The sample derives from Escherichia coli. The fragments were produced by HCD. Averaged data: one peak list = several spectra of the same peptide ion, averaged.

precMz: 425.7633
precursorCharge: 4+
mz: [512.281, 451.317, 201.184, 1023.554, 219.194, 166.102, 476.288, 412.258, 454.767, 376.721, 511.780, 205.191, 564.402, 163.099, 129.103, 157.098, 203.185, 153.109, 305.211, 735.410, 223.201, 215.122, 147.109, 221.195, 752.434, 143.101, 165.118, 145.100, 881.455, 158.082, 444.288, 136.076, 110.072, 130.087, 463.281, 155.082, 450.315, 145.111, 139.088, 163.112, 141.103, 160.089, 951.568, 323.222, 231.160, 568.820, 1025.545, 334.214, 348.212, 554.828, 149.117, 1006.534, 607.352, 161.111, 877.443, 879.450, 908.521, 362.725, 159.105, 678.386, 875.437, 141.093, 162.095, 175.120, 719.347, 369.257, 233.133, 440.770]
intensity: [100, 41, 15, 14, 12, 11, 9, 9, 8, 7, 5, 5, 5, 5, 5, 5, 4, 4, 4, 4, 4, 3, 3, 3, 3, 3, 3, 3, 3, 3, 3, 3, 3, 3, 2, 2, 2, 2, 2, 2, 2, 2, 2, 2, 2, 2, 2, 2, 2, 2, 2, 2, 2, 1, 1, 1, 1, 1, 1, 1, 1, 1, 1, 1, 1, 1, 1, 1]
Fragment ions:
| m/z | ion |
|---|---|
| 512.281 | b7(2+) |
| 451.317 | y1 |
| 1023.554 | b7 |
| 454.767 | b6(2+) |
| 376.721 | b4(2+) |
| 564.402 | y2 |
| 129.103 | internal GV-CO |
| 157.098 | internal GV |
| 305.211 | intact tag |
| 735.410 | b4-NH3 |
| 752.434 | b4 |
| 136.076 | immonium Y |
| 231.160 | b1(2+) |
| 568.820 | b8(2+) |
| 348.212 | b3(2+) |
| 1006.534 | b7-NH3 |
| 607.352 | b2-NH3 |
| 908.521 | b6 |
| 678.386 | b3-NH3 |
Assignment: [iTRAQ8plex]-RYAGVGDIIK[iTRAQ8plex] (confidence 99%)
Modifications: an iTRAQ 8-plex tag on the N-terminus and an iTRAQ 8-plex tag on K10 | Formula: C63[13C]14H130N20[15N]2O20 | Theoretical neutral mass: 1699.0242 Da | Matched intensity: 56% | Bond coverage: 7 of 9 | From protein: Large ribosomal subunit protein uL14 (rplN, P0ADY3) | Residues whose order the peaks leave open: Y2-A3, V5-G6